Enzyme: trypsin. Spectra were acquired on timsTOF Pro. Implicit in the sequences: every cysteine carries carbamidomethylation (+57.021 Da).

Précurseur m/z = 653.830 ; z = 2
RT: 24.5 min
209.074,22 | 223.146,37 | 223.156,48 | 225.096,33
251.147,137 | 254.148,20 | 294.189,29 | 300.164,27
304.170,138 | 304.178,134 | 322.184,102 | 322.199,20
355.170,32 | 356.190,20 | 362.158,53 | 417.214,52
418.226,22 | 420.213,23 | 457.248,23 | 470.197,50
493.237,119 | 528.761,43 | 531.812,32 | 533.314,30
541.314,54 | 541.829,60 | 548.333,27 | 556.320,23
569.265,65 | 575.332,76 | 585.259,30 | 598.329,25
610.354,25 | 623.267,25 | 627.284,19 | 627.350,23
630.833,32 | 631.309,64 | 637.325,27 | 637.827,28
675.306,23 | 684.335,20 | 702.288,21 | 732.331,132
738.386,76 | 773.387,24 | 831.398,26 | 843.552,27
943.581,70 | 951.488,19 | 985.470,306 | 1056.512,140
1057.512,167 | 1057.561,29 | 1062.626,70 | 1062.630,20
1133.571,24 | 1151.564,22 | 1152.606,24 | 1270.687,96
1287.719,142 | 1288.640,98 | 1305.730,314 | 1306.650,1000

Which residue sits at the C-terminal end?
H, that is, histidine.

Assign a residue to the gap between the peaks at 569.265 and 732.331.
The gap comes to 163.066. The residue that fits is tyrosine (Y), residue mass 163.063.

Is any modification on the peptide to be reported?
No modifications to list.

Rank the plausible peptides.
- HLAPGVYVDAAGH (prob. 99%)

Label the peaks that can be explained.
1306.650: prec
985.470: y10
1057.512: y11 isotope
1056.512: y11
251.147: b2
304.178: b3-H2O
732.331: y7
493.237: y10^2+
322.184: b3
575.332: b6
738.386: b7
569.265: y6
631.309: PGVYVD internal
417.214: PGVY internal
470.197: y5
223.156: a2
528.761: y11^2+
355.170: y4
294.189: a3
831.398: y8
1133.571: b12-H2O
1151.564: b12
254.148: PGV internal

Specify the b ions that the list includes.
b2, b3, b6, b7 and b12.